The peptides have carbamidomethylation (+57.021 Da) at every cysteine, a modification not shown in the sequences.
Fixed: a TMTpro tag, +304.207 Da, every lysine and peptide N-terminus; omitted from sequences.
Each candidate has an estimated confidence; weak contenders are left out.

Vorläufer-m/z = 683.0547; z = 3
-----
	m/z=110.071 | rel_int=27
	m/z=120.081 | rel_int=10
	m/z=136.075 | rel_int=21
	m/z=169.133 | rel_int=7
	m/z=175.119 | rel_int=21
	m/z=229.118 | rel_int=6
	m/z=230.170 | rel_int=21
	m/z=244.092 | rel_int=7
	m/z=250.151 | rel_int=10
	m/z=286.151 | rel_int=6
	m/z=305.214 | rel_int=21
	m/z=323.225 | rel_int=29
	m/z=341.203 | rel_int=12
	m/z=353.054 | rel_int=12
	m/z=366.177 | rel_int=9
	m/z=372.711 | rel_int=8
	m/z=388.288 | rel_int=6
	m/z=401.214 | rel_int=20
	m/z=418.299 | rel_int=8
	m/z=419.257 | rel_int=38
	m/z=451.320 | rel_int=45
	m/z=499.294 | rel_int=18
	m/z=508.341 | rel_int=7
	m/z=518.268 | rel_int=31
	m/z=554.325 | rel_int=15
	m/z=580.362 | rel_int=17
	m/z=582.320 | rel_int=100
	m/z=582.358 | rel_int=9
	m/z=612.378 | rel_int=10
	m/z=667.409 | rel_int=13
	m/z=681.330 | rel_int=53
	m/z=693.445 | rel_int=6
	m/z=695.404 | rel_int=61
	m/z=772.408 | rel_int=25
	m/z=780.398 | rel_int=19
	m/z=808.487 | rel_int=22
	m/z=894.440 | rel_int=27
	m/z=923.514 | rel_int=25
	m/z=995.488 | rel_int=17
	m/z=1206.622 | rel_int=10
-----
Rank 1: GHLCPVDTGLIEK
Certainty: confident
Modifications: only the fixed ones; Monoisotopic mass: 2046.1429 Da; Error: -0.3 ppm; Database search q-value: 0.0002
Annotated peaks: 451.320 -> y1+; 580.362 -> y2+; 693.445 -> y3+; 499.294 -> b2+; 250.151 -> b2++; 612.378 -> b3+; 772.408 -> b4+; 110.071 -> immonium H; 305.214 -> cleaved tag
Looks chimeric with: NYILDQTNVYGSAQR (3+, m/z 682.69): 175.119 -> y1+; 518.268 -> y5+; 582.320 -> b2+; 681.330 -> y6+; 695.404 -> b3+; 780.398 -> y7+; 808.487 -> b4+; 894.440 -> y8+; 923.514 -> b5+; 995.488 -> y9+

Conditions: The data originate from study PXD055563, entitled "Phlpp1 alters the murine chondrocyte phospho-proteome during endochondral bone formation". Sample source (organism): Mus musculus. Sample conditions: material: chondrocytes; extract: total protein (unenriched); fraction: 05. Digestion enzyme: trypsin. Spectra from Orbitrap Fusion Lumos.